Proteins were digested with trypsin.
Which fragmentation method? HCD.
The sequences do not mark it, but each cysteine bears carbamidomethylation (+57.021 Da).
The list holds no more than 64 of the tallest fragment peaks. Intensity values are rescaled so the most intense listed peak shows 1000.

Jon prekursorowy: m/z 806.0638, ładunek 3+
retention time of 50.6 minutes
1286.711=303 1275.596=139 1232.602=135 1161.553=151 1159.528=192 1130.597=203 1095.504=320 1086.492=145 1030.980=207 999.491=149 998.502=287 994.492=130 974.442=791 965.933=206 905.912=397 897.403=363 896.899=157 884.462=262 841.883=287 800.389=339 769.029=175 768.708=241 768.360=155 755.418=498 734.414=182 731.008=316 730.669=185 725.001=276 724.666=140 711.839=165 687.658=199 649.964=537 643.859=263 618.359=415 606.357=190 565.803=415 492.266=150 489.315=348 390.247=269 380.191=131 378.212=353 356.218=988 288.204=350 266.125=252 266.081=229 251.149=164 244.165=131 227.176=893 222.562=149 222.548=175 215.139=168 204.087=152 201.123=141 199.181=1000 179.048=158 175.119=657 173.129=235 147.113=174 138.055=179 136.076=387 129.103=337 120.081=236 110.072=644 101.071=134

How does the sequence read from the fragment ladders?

A precursor at m/z 806.0638 with charge 3+ means a neutral mass of 2415.170 Da.

y fragments, read from the C-terminus, starting with one water and one proton (19.018):
y1 175.119: +156.101 = R
y3 390.247: +215.128 = a mass that would fit K + S
y4 489.315: +99.068 = V
y5 618.359: +129.044 = E
y6 755.418: +137.059 = H
y7 884.462: +129.044 = E
y8 998.502: +114.040 = N
y9 1161.553: +163.051 = Y
y10 1275.596: +114.043 = N
From the final y ion to the whole peptide (MH+): 1140.58 = an unresolved gap

b ions in order from the N-terminus, measured from a proton (1.007):
b2 227.176: +226.169 = maybe L/I + L/I
b3 356.218: +129.042 = E
b5 606.357: +250.139 = a mass that would fit H + L/I
b6 734.414: +128.057 = Q
b8 994.492: +260.078 = a mass that would fit E + M

Across the two ladders, b 994.492 to the complement of y 1275.596: 147.10 = F

Partial sequence: [226.169 Da]E[250.139 Da]Q[260.078 Da]FNYNEHEV[215.128 Da]R.

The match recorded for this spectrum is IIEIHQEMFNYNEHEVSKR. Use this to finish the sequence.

226.169 Da is II, whose residues add up to 226.168.
250.139 Da is IH, whose residues add up to 250.143.
260.078 Da is EM, whose residues add up to 260.083.
215.128 Da is SK, whose residues add up to 215.127.
The whole peptide comes to 2415.164 Da, against 2415.170 measured.

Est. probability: 0.99
Marked peaks:
101.071: imm(Q)
110.072: imm(H)
120.081: imm(F)
136.076: imm(Y)
175.119: y1
199.181: a2
227.176: b2
251.149: internal IH
266.125: internal HQ
356.218: b3
378.212: y6²⁺
380.191: internal EIH
390.247: y3
489.315: y4
606.357: b5
618.359: y5
687.658: y16³⁺
711.839: y11²⁺
730.669: y17³⁺
731.008: y17³⁺ 13C
734.414: b6
755.418: y6
768.360: y12-H2O²⁺
800.389: prec-NH3³⁺
841.883: y13²⁺
884.462: y7
896.899: y14-H2O²⁺
897.403: y14-NH3²⁺
905.912: y14²⁺
965.933: y15-NH3²⁺
974.442: y15²⁺
994.492: b8
998.502: y8
1030.980: y16²⁺
1086.492: y17-H2O²⁺
1095.504: y17²⁺
1161.553: y9
1275.596: y10